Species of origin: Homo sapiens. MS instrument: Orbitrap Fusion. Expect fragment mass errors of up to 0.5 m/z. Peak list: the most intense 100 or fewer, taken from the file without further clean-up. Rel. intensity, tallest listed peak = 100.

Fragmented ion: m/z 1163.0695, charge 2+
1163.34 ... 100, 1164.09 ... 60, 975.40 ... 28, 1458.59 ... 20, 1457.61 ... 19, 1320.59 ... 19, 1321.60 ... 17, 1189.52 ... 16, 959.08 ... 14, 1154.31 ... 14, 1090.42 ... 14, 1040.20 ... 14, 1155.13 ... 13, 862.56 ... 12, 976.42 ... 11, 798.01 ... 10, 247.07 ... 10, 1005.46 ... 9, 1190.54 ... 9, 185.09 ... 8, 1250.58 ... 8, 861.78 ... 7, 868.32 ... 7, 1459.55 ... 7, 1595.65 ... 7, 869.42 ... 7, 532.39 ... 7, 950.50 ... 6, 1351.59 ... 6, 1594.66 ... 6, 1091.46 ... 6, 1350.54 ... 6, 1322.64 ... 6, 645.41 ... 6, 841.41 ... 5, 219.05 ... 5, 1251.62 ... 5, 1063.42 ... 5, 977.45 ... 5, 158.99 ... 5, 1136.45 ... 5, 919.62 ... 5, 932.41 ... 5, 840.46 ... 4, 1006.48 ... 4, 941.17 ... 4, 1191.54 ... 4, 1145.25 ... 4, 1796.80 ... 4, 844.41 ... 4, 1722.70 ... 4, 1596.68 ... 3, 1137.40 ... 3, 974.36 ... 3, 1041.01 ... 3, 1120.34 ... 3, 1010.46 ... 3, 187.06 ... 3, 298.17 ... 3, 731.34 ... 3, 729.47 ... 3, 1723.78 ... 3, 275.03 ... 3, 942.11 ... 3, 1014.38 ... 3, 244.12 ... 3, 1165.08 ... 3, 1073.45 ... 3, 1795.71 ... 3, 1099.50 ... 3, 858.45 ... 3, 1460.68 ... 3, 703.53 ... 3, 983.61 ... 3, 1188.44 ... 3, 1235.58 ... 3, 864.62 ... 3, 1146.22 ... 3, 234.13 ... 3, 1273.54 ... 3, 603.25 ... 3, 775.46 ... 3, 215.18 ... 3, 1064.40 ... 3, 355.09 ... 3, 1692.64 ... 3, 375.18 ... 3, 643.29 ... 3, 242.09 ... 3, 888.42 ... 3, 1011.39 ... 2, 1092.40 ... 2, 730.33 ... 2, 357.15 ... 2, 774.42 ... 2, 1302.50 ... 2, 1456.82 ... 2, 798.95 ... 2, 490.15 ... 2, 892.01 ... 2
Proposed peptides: {"FVLQDGAHHMVDSNEISFIR[Label:13C(6)15N(4)]": "near certain, 99%"}
Formula: C96[13C]6H155N25[15N]4O31S | Monoisotopic mass: 2324.1247 Da | Explained intensity: 43% | Bond coverage: 15 of 19 | From protein: Elongation factor G, mitochondrial (GFM1, Q96RP9) | Protein positions: 609-628 | Taxon: Homo sapiens | Measured neutral mass: 2324.124 Da | Stretches of unproven order: F1-V2, G6-A7, I16-F18
Annotation: 185.09 [y_1], 219.05 [a_2], 247.07 [b_2], 298.17 [y_2], 603.25 [b_5], 643.29 [b_6-NH3], 645.41 [y_5], 729.47 [y_12++], 731.34 [b_7], 774.42 [y_6], 798.01 [y_13++], 868.32 [b_8], 888.42 [y_7], 919.62 [y_16++], 975.40 [y_8], 976.42 [y_8 isotope], 983.61 [y_17++], 1005.46 [b_9], 1006.48 [b_9 isotope], 1040.20 [y_18++], 1073.45 [y_9-NH3], 1090.42 [y_9], 1091.46 [y_9 isotope], 1136.45 [b_10], 1137.40 [b_10 isotope], 1154.31 [precursor-H2O++], 1189.52 [y_10], 1190.54 [y_10 isotope], 1235.58 [b_11], 1320.59 [y_11], 1321.60 [y_11 isotope], 1350.54 [b_12], 1457.61 [y_12], 1458.59 [y_12 isotope], 1594.66 [y_13], 1595.65 [y_13 isotope], 1722.70 [y_15], 1723.78 [y_15 isotope]